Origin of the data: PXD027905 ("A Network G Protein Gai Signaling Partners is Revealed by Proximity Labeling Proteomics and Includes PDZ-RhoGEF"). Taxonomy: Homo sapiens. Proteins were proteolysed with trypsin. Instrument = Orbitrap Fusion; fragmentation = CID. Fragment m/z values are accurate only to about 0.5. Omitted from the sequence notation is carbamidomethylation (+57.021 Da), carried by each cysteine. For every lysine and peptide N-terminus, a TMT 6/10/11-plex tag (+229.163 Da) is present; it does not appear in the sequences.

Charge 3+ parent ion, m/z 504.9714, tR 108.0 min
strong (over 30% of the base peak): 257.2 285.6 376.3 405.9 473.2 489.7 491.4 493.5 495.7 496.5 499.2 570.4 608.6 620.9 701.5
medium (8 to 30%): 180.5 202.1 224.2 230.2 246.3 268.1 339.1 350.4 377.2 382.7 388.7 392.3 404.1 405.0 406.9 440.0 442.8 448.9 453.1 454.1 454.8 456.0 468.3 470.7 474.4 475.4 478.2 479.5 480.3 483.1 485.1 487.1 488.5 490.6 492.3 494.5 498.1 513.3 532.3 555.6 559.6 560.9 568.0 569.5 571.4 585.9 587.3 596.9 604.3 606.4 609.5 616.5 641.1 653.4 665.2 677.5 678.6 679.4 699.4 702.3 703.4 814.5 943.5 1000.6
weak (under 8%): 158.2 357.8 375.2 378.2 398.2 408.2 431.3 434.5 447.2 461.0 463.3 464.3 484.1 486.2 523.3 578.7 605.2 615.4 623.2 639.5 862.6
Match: IMLNLEGHK
Conf.: 0.99
Modified residues: only the fixed ones | Elemental formula: C62[13C]8H119N15[15N]2O17S | Monoisotopic mass: 1511.8900 Da | Precursor mass error: +1.6 ppm | Explained intensity: 29% | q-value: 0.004 | Order not shown by the fragments: M2-L3
Fragment annotation: {"376.3": "y1 +K", "513.3": "y2 +H", "257.2": "y2(2+)", "570.4": "y3 +G", "699.4": "y4 +E", "350.4": "y4(2+)", "585.9": "y8(2+)", "587.3": "b3 +IML", "701.5": "b4 +N", "814.5": "b5 +L", "943.5": "b6 +E", "1000.6": "b7 +G", "569.5": "b8(2+) +H", "463.3": "b6-H2O(2+)", "499.2": "p-H2O(3+)", "377.2": "y1 iso1", "571.4": "y3 iso1", "702.3": "b4 iso1"}